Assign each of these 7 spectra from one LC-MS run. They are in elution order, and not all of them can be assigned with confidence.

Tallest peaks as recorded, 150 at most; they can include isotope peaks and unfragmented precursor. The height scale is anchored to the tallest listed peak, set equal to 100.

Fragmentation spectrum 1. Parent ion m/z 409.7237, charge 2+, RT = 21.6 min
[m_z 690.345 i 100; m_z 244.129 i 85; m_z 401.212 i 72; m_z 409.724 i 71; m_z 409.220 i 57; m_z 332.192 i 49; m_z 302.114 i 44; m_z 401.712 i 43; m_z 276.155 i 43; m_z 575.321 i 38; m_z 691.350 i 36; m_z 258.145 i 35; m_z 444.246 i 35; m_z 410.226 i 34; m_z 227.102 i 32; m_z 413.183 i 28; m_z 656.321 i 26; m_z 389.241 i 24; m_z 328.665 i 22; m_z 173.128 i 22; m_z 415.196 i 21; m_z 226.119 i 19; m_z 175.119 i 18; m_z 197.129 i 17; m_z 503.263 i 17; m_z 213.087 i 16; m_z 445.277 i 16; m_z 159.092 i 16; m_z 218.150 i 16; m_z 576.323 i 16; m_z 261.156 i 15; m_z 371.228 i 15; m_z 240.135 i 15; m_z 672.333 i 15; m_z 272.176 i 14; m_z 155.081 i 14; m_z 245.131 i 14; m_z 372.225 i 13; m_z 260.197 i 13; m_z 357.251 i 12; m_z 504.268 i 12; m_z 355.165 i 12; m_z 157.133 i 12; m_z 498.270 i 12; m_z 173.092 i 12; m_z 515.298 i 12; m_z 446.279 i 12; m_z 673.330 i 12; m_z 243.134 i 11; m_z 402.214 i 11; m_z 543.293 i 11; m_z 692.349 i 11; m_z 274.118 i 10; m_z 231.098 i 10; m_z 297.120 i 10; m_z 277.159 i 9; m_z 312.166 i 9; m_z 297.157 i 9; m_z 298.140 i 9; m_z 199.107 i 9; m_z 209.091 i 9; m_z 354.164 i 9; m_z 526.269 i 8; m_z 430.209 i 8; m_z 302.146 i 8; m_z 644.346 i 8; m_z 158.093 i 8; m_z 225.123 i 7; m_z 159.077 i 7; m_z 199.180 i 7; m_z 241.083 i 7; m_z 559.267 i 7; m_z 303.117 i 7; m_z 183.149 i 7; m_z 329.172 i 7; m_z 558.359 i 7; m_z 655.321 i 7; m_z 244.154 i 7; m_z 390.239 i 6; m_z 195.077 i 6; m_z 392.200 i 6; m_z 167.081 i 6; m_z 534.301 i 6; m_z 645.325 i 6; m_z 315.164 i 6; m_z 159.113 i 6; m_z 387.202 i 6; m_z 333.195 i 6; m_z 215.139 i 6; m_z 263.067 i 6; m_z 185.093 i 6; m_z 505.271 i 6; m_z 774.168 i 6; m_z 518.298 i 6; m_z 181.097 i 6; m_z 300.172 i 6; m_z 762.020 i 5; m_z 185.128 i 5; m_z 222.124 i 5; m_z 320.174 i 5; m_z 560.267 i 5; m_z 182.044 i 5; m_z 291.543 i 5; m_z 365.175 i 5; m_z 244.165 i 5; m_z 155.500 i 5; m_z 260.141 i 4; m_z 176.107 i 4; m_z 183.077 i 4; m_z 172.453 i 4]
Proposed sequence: not identified

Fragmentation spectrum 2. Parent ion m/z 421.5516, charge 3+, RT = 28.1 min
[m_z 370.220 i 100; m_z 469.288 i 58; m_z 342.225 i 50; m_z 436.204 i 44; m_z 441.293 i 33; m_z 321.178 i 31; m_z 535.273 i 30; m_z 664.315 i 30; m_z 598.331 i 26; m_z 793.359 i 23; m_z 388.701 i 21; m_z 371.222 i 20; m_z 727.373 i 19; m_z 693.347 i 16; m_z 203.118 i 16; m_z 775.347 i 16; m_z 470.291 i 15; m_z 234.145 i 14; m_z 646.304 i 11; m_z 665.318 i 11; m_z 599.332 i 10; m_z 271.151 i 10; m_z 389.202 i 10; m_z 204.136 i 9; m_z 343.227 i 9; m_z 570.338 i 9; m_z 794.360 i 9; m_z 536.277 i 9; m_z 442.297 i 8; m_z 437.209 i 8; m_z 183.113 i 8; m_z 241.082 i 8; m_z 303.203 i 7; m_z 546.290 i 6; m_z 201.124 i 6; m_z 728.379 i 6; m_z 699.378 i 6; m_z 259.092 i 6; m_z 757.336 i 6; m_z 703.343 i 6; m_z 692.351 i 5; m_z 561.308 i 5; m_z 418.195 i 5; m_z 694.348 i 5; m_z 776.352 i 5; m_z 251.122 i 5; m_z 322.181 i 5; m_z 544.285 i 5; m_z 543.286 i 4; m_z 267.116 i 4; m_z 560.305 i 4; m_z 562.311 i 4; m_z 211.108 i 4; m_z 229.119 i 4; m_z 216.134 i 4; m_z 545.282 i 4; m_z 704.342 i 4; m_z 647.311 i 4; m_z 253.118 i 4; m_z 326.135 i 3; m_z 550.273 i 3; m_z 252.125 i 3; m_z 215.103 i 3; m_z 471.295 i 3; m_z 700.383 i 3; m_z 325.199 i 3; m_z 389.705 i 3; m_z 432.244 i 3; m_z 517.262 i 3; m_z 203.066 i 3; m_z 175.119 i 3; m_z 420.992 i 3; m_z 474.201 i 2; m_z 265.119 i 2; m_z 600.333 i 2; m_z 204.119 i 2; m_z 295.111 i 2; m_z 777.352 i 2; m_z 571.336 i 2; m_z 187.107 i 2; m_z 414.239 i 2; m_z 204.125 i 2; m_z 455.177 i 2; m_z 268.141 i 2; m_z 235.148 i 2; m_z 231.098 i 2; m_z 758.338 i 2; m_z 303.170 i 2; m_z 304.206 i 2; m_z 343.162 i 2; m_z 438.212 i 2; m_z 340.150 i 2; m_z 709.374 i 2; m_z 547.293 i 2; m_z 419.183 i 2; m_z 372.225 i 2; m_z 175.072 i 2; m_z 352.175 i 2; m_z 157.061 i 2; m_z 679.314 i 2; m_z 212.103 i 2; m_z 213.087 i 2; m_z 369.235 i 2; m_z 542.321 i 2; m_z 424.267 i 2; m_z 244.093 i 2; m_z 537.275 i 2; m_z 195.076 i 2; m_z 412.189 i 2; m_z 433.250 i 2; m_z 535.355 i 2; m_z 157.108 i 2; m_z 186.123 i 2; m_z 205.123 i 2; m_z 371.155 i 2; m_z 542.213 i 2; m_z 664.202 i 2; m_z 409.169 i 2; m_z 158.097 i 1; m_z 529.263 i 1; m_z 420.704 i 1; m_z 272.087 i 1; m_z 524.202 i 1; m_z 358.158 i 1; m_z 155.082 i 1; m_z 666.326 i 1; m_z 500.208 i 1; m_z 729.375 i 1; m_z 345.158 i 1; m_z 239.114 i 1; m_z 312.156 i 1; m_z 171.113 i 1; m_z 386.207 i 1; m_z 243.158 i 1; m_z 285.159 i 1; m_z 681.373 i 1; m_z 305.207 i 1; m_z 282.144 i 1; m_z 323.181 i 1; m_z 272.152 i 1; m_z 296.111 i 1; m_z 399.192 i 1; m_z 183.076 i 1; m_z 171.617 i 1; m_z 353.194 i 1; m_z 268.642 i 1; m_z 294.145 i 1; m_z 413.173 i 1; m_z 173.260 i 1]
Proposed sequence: no peptide assigned
Part of the spectrum fits: RGGVVEEVDSSK, charge 3, m/z 421.22; its peaks: y2 234.145, b3 271.151, y3 321.178, b4 370.220, y4 436.204, b5 469.288, y5 535.273, b6 598.331, y6 664.315, b7 727.373, y7 793.359

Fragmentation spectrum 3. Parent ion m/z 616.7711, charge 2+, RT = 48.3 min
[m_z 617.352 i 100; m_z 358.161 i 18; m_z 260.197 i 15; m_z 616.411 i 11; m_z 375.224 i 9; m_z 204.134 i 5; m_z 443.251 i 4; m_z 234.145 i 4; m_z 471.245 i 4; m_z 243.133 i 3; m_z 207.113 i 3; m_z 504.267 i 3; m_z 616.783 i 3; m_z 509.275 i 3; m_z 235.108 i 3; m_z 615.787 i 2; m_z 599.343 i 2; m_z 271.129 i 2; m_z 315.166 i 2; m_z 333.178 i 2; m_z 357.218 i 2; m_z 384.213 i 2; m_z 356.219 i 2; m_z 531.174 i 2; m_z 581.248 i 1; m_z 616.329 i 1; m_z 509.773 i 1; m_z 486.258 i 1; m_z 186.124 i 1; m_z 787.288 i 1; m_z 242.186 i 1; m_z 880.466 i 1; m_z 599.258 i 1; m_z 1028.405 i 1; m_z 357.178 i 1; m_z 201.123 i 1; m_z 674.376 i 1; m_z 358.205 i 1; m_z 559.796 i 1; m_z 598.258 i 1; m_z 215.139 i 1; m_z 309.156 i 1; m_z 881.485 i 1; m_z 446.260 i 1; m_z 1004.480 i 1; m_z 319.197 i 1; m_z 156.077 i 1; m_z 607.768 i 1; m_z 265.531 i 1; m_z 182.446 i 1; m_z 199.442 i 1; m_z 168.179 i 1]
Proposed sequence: no confident match

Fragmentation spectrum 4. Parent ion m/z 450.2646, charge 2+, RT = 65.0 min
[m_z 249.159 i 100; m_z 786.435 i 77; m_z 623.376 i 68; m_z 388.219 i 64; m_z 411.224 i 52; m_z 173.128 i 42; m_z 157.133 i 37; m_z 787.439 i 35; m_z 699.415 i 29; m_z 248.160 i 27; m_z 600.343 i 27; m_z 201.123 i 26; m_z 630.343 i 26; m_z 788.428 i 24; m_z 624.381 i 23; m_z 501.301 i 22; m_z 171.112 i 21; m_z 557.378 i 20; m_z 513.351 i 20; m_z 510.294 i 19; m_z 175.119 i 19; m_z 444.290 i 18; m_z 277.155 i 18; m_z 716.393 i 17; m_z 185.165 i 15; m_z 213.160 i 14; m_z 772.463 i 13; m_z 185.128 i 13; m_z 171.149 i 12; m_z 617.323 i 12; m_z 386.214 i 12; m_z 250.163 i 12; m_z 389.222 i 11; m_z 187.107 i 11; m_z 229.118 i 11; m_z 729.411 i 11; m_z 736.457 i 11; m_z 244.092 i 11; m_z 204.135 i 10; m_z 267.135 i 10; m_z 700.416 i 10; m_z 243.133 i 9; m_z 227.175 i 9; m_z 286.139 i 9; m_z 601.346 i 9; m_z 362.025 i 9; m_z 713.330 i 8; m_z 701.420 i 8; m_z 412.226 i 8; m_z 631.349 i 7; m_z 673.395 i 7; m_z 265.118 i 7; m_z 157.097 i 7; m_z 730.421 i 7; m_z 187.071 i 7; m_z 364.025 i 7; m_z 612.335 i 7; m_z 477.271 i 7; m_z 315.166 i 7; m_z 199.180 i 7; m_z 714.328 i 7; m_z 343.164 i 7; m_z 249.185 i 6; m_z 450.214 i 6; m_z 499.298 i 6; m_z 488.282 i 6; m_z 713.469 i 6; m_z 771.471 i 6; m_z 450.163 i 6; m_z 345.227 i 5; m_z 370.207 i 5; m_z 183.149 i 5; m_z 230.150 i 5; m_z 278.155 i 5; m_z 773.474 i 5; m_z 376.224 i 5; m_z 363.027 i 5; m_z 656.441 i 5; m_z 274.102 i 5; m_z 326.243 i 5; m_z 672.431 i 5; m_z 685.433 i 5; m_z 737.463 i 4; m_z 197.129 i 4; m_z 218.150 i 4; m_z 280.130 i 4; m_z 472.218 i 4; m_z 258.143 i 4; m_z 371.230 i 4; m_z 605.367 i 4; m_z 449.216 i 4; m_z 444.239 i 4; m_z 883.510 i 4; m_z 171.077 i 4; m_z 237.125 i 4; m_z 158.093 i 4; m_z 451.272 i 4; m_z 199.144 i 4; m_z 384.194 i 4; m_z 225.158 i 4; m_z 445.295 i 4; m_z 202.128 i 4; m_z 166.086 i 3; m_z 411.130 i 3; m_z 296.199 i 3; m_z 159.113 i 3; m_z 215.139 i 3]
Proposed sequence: IGVELPSGK
Assignment confidence: fairly high
Modifications: none
Precursor mass error: +2.5 ppm
Bonds covered: 6 of 8
Assignments:
y8: 786.435
y4: 388.219
y8 iso1: 787.439
y6: 630.343
y5: 501.301
b2: 171.112
y4 iso1: 389.222
y2-NH3: 187.107
y7: 729.411
y2: 204.135
GVE internal: 286.139
y6 iso1: 631.349
y7 iso1: 730.421
y6-H2O: 612.335
y4-H2O: 370.207
Looks chimeric with: SLVTIPNR, charge 2, m/z 450.27; its peaks: y1 175.119, b2 201.123, y3 386.214, y4 499.298, y5 600.343, y6 699.415

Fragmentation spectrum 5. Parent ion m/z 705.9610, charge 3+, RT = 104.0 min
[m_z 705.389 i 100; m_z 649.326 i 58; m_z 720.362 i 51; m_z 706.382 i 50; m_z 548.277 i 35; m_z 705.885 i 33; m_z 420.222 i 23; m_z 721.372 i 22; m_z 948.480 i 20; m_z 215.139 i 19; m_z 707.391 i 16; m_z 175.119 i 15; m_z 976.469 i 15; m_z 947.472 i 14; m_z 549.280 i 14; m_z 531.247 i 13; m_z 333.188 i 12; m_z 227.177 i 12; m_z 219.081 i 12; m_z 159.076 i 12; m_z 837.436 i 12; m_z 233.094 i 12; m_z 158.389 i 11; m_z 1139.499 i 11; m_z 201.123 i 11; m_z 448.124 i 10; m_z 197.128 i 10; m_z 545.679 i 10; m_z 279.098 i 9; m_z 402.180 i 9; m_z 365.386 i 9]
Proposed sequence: no confident match

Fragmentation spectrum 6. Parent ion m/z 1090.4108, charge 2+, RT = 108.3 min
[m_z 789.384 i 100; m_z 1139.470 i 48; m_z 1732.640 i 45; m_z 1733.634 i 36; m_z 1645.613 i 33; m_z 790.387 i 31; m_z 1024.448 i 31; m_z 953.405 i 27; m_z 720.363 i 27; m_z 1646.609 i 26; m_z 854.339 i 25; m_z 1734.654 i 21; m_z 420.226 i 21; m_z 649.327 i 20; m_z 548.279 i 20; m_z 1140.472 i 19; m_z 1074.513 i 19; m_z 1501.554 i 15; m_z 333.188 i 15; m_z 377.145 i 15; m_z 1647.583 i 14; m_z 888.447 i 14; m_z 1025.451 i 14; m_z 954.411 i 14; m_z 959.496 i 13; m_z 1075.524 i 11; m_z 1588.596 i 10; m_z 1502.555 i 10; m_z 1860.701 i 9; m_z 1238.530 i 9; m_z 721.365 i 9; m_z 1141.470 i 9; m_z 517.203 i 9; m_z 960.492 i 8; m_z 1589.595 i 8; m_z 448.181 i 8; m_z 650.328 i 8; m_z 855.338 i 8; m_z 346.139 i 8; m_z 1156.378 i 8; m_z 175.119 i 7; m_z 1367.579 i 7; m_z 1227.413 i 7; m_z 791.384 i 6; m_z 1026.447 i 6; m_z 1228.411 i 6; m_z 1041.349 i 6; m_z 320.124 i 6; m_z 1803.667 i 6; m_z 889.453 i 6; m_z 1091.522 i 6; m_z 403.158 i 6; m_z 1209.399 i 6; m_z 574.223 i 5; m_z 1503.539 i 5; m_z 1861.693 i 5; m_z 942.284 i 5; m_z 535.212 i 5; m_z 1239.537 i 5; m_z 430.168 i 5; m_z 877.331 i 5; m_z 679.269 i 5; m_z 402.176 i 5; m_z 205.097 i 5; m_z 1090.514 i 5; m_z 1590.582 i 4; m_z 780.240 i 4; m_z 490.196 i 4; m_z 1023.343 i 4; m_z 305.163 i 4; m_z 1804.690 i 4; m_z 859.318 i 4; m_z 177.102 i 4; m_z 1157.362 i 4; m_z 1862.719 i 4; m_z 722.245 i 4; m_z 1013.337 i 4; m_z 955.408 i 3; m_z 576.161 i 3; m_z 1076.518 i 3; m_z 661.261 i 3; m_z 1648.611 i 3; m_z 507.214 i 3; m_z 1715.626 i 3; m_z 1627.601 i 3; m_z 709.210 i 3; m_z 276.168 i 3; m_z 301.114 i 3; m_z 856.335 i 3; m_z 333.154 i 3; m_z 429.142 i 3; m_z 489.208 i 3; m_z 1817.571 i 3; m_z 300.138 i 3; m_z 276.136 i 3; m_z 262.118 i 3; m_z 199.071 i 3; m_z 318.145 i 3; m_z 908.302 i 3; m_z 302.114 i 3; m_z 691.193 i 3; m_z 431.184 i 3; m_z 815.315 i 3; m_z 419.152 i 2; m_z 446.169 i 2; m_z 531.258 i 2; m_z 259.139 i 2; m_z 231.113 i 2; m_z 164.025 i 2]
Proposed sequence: unknown

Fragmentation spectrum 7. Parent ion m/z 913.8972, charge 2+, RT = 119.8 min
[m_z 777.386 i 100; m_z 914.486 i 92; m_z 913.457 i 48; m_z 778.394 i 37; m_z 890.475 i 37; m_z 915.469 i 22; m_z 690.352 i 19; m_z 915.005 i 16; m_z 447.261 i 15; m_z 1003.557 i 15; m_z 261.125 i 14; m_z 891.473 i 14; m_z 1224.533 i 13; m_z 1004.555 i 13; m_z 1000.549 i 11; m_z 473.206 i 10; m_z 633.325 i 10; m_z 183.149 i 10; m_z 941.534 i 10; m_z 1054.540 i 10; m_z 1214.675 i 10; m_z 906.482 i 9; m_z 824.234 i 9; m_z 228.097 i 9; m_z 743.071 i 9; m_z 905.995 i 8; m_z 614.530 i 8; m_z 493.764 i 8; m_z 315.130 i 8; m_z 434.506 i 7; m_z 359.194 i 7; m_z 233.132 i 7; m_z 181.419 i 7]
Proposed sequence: unidentified

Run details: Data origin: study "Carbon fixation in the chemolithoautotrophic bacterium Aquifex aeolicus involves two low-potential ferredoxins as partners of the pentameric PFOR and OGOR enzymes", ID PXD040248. The sample material stems from Aquifex aeolicus. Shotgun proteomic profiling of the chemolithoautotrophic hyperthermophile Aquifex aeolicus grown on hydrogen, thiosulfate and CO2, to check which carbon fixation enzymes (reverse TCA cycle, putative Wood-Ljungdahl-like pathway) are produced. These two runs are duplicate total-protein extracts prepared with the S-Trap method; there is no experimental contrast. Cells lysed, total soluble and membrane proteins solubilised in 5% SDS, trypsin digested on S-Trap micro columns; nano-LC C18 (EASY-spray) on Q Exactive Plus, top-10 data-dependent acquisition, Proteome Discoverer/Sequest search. Sample details: strain: VF5; material: cells; medium: SME mineral medium with thiosulfate under H2/CO2; time: late exponential phase; extract: total protein extract (5% SDS), S-Trap digestion. Proteins were subjected to digestion with trypsin. Peptides were fragmented with HCD.